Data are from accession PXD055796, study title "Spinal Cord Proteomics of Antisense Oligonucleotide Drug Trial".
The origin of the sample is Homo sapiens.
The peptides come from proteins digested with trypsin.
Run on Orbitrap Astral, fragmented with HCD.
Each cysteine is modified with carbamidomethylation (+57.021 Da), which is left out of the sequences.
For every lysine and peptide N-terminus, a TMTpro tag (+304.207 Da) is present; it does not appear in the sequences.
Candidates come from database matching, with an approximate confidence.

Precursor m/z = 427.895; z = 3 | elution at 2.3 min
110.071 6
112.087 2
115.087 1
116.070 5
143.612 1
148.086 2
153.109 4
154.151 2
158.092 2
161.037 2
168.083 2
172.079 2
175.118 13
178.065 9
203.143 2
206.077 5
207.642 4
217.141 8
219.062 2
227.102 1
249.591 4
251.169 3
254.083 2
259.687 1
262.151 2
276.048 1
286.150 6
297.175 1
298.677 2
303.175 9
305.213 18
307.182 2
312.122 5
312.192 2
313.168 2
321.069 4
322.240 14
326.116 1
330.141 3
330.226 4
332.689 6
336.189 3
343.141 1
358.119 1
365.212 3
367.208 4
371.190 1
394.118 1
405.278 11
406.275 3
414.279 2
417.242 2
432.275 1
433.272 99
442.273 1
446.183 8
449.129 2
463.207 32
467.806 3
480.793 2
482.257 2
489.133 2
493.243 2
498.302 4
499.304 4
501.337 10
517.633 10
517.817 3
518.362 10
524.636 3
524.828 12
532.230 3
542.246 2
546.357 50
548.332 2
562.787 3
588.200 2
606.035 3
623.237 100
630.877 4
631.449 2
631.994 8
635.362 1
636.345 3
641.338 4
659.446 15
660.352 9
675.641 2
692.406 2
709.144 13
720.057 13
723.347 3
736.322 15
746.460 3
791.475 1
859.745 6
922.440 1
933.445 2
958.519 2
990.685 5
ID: QILCCQR (prob. 0.99)
PTMs: only the fixed ones; Formula: C46[13C]7H93N15[15N]2O15S2; Calculated monoisotopic mass: 1280.6654 Da; Intensity explained: 59%; Bonds covered: 6 of 6; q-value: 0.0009; Protein match: Lysophosphatidic acid receptor 1 (LPAR1, Q92633); Location: 324-330; Precursor neutral mass: 1280.663 Da; Order taken from the database: none
Identified fragments: 175.118 -> y(1); 303.175 -> y(2); 463.207 -> y(3); 623.237 -> y(4); 312.122 -> y(4)++; 736.322 -> y(5); 433.272 -> b(1); 546.357 -> b(2); 659.446 -> b(3); 158.092 -> y(1)-NH3; 286.150 -> y(2)-NH3; 446.183 -> y(3)-NH3; 405.278 -> a(1); 518.362 -> a(2); 631.449 -> a(3); 641.338 -> precursor++; 321.069 -> int. CC; 449.129 -> int. CCQ; 112.087 -> R-NH3 immonium; 305.213 -> whole tag